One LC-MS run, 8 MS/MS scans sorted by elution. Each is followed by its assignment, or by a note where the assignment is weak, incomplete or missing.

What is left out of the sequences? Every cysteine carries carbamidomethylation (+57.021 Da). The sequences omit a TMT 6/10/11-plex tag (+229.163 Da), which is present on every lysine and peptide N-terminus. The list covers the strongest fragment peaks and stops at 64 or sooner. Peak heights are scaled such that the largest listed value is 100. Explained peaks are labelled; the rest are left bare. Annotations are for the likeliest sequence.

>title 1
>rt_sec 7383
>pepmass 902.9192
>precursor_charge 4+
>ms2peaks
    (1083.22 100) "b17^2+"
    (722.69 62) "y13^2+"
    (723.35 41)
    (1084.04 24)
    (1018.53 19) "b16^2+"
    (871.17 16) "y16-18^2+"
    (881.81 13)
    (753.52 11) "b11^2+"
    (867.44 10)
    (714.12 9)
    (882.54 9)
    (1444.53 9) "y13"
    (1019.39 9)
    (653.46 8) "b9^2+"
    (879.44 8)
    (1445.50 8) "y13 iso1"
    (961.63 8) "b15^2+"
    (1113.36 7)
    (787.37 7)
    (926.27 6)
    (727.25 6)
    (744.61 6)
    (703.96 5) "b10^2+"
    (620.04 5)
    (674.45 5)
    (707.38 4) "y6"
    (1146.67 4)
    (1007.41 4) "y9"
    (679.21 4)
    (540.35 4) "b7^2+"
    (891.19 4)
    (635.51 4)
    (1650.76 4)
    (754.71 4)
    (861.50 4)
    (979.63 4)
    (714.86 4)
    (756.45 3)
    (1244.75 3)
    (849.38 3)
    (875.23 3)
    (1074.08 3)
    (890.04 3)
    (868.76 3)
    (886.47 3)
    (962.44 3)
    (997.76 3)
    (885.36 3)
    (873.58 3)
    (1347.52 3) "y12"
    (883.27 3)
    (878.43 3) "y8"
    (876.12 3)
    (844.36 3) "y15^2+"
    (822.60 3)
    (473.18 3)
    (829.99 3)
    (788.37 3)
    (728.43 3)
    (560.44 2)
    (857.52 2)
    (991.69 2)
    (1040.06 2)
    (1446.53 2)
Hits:
1) RDNSDFDLLTVS[Formyl]ETANEPPQDEGNSFNSPR	likely
2) RDNSDFDLLTVSET[Formyl]ANEPPQDEGNSFNSPR	unlikely
Organism: Homo sapiens | Measured neutral mass: 3607.648 Da

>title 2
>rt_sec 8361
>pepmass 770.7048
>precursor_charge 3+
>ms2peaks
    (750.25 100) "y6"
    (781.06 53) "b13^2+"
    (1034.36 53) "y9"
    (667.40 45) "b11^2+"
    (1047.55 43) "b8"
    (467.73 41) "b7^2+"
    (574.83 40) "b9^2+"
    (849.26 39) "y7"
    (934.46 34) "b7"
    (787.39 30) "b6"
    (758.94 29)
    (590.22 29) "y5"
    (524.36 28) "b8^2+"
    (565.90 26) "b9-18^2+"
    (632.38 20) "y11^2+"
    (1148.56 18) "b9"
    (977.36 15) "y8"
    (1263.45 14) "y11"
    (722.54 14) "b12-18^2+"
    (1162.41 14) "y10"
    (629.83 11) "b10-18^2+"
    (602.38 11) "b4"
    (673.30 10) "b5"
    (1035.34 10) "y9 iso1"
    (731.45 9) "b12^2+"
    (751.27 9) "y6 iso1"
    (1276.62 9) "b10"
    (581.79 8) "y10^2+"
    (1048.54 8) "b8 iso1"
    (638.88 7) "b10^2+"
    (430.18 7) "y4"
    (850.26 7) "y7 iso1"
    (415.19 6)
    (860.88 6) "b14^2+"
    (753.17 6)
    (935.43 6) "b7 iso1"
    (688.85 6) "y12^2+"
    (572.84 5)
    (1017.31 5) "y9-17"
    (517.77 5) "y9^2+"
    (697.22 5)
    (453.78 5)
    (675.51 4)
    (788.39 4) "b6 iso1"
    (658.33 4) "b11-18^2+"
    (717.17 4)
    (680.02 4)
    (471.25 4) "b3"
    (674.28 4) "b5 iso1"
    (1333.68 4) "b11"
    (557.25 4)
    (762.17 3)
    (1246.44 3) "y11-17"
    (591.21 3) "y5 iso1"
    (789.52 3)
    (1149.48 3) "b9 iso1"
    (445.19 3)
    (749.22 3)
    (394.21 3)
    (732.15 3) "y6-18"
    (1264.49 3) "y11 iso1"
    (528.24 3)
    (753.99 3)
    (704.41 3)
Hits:
1) GALMANFLTQGQVCCN[Ammonia-loss]GTR	likely
Measured neutral mass: 2309.093 Da

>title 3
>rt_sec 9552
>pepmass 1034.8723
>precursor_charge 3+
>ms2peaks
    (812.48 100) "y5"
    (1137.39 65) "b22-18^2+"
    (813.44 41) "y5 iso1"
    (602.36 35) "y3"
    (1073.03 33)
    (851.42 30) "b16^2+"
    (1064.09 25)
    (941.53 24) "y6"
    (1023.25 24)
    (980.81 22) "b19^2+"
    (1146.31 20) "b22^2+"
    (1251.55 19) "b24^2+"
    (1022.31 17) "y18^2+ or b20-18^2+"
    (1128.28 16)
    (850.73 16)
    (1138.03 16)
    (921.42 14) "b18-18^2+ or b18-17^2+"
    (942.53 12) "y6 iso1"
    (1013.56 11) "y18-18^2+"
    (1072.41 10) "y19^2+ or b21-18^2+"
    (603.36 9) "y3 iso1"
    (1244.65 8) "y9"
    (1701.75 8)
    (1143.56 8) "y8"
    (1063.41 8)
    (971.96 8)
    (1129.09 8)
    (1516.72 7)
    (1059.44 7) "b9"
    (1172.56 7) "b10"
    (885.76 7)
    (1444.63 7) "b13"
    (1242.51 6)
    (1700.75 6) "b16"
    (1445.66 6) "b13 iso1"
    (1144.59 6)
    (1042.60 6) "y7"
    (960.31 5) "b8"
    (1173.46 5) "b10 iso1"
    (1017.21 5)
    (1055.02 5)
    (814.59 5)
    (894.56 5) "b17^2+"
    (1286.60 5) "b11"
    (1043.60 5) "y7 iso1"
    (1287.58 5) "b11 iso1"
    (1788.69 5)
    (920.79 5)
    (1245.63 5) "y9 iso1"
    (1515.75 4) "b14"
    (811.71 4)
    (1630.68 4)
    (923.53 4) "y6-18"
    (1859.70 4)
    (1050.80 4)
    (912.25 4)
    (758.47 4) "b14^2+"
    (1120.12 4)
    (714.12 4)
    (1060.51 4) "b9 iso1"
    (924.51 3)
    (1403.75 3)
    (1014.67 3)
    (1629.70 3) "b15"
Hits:
1) PAGGDFGEVLNSAANASATTTEPLPEK	confident
Elemental formula: C129[13C]8H218N32[15N]2O47 | Error: +0.9 ppm | Bonds covered: 15 of 26 | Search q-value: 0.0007 | Organism: Homo sapiens | Measured neutral mass: 3101.595 Da

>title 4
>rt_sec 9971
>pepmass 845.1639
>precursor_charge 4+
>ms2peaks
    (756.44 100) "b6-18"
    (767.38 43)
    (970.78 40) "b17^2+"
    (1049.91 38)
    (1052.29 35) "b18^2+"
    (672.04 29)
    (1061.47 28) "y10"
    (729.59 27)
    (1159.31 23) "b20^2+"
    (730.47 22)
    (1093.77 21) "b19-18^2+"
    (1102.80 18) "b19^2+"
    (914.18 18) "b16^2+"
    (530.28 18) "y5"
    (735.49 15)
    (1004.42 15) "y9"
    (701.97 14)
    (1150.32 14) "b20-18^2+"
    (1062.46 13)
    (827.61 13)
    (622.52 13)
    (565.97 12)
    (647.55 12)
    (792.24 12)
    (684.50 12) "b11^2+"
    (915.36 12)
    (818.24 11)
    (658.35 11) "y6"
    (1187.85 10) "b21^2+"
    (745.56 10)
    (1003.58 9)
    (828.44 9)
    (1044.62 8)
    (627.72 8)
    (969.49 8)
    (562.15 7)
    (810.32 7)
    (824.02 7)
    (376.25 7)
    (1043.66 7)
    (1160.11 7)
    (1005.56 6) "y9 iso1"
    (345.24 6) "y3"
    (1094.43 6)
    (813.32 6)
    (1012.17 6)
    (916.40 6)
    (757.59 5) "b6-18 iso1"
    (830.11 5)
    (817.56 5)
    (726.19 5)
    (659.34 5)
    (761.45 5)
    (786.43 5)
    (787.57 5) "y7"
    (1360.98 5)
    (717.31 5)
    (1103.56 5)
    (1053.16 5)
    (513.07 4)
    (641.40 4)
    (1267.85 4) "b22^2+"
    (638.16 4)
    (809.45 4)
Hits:
1) VASGN[Deamidated]DHLVMLTADGDLYTLGCGEQGQLGR	probable
Elemental formula: C139[13C]4H230N39[15N]O50S2 | Error: +1.0 ppm | Bonds covered: 12 of 29 | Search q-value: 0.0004 | Organism: Homo sapiens | Measured neutral mass: 3376.626 Da

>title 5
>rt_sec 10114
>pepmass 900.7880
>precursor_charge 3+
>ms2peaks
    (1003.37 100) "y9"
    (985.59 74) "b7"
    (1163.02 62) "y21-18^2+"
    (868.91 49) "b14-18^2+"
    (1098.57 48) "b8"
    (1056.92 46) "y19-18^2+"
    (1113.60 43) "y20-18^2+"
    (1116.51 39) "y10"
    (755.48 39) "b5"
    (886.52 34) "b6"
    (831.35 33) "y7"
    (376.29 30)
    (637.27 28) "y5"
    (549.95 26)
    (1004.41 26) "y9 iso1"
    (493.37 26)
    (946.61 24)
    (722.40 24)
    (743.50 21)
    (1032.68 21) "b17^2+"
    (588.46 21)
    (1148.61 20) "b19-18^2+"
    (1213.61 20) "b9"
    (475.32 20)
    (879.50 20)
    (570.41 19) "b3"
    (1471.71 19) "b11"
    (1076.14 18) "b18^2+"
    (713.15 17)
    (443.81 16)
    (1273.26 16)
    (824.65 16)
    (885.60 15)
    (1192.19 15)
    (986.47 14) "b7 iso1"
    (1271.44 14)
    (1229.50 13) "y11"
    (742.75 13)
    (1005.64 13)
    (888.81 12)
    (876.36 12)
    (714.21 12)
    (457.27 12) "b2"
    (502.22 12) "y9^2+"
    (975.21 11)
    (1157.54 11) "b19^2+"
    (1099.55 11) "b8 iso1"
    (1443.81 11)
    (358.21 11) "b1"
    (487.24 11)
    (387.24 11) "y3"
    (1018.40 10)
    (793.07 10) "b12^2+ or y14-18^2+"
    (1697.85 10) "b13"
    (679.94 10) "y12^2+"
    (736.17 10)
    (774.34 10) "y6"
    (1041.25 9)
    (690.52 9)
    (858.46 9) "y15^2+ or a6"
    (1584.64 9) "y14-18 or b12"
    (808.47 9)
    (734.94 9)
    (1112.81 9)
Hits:
1) QVLGQMVIDEELLGDGHSYS[Formyl]PR	probable
Elemental formula: C114[13C]4H187N30[15N]O39S | Error: -0.2 ppm | Bonds covered: 17 of 21 | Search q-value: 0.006 | Organism: Homo sapiens | Measured neutral mass: 2699.342 Da

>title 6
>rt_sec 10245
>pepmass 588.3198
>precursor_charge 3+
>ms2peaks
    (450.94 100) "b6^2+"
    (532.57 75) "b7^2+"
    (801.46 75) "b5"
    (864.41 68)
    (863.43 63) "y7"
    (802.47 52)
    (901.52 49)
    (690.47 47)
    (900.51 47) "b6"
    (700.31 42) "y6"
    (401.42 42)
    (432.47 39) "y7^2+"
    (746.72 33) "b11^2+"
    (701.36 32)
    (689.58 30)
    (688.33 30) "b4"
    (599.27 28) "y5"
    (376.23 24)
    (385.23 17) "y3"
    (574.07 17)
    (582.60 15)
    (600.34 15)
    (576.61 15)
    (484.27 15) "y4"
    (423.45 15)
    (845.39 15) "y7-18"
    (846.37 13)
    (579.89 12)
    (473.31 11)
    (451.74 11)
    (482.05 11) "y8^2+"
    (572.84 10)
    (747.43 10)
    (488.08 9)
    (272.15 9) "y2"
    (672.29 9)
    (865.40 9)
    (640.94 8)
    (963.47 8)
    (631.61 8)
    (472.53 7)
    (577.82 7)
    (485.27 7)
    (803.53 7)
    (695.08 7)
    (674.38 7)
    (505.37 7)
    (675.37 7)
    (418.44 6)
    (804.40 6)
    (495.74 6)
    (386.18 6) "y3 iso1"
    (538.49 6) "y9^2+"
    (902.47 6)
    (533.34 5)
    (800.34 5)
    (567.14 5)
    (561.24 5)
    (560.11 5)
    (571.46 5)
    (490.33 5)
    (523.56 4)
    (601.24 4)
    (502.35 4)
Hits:
1) ELSELVYTDVLD[Dehydrated]R	likely
Measured neutral mass: 1761.938 Da

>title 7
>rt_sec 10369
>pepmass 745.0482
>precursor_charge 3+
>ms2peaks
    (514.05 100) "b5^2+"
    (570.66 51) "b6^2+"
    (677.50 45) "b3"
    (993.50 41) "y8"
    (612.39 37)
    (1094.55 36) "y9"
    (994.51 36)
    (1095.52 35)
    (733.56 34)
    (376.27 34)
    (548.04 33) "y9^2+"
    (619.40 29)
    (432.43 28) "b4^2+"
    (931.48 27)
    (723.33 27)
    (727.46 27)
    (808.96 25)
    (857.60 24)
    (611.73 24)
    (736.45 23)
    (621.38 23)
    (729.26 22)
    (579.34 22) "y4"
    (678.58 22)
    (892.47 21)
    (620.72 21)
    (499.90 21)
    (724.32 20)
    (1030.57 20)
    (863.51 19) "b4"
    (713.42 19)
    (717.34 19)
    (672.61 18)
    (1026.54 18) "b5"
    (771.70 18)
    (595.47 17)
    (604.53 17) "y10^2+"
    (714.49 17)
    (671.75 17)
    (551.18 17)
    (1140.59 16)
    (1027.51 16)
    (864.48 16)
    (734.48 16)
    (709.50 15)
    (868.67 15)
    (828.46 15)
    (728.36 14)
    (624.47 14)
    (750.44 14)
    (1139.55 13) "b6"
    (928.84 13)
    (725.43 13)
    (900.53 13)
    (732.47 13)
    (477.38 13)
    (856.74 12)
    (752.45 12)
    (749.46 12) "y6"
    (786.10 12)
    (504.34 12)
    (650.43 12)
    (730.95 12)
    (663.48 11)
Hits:
1) HFYWYLTN[Deamidated]EGIQYLR	probable
Elemental formula: C105[13C]4H150N23[15N]O27 | Error: +0.9 ppm | Bonds covered: 7 of 14 | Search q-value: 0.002 | Organism: Homo sapiens | Measured neutral mass: 2232.123 Da

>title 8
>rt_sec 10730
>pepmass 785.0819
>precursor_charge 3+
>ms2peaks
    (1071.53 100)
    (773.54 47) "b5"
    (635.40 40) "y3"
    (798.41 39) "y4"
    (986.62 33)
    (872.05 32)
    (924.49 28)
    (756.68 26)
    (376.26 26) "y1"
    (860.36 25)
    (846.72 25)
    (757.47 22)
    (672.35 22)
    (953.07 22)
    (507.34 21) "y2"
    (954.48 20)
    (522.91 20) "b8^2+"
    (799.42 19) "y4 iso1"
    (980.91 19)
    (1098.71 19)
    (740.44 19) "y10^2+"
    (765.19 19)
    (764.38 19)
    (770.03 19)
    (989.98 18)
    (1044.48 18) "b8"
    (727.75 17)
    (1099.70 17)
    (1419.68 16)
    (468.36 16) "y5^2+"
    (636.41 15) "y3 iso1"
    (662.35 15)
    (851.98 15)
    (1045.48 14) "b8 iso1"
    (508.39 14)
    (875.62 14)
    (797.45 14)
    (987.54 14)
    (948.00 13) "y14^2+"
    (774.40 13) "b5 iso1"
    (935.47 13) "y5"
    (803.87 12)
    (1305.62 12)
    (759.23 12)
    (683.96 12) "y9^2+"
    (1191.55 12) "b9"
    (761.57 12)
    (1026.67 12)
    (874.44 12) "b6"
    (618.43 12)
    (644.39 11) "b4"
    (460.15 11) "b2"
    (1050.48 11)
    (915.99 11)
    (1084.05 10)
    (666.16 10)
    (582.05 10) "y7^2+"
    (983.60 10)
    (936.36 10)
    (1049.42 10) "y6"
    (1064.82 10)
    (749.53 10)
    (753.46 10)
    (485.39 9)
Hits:
1) S[Formyl]DALETLGFLNHYQMK	probable
Elemental formula: C100[13C]8H167N23[15N]2O31S | Error: +2.1 ppm | Bonds covered: 13 of 15 | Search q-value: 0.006 | Organism: Homo sapiens | Measured neutral mass: 2352.224 Da

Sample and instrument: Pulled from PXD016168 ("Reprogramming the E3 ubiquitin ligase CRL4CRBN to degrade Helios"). Species: Homo sapiens. The study develops small-molecule molecular glues that reprogram the CRL4-CRBN E3 ligase to degrade the Treg transcription factor Helios. Global proteomics in Jurkat cells treated with DMSO (triplicate) or 1 µM of compound ALV1 or ALV2 for 4 hours assesses degradation selectivity, with all conditions multiplexed in one TMT 11-plex pool analysed as 24 fractions. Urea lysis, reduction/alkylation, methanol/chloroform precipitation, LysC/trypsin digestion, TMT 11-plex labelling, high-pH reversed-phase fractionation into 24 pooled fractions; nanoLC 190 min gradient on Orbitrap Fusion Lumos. Sample conditions: run type: fraction series; strain: Jurkat; material: cells; health: T-cell acute lymphoblastic leukemia cell line; time: 4 hours; tmt channels: vehicle (DMSO) x3, ALV1 1 µM, ALV2 1 µM; fraction: 6. Proteins were digested with trypsin. Data were collected with CID fragmentation on Orbitrap Fusion Lumos. Fragment masses are of low resolution, good to about 0.5 m/z.